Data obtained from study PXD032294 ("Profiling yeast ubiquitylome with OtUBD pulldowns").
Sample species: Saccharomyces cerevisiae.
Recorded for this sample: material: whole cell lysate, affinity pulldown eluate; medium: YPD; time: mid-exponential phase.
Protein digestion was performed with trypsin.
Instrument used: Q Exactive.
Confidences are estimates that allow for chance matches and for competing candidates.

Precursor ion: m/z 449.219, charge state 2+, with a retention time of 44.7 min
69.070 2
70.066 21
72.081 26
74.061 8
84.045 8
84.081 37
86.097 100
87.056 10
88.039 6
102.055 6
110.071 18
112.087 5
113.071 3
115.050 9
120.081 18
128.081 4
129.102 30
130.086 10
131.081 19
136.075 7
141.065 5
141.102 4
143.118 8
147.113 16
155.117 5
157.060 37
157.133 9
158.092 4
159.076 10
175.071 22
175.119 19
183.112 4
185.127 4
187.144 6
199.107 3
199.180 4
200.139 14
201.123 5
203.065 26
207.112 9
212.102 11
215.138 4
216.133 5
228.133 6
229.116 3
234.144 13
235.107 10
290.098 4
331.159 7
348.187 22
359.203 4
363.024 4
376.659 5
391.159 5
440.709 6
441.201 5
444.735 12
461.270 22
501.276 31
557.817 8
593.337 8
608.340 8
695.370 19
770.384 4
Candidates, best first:
1) SDSFINSK, 99%
Mods: none
Molecular formula: C38H60N10O15
Matched intensity: 49%
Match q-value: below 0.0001
Order taken from the database: S1-D2
Annotation: 84.081 imm(K-NH3), 86.097 imm(L/I), 87.056 imm(N), 88.039 imm(D), 120.081 imm(F), 129.102 y1-H2O+, 130.086 y1-NH3+, 147.113 y1+, 175.071 a2+, 203.065 b2+, 216.133 y2-H2O+, 234.144 y2+, 290.098 b3+, 331.159 y3-NH3+, 348.187 y3+, 440.709 precursor-NH3++, 461.270 y4+, 608.340 y5+, 695.370 y6+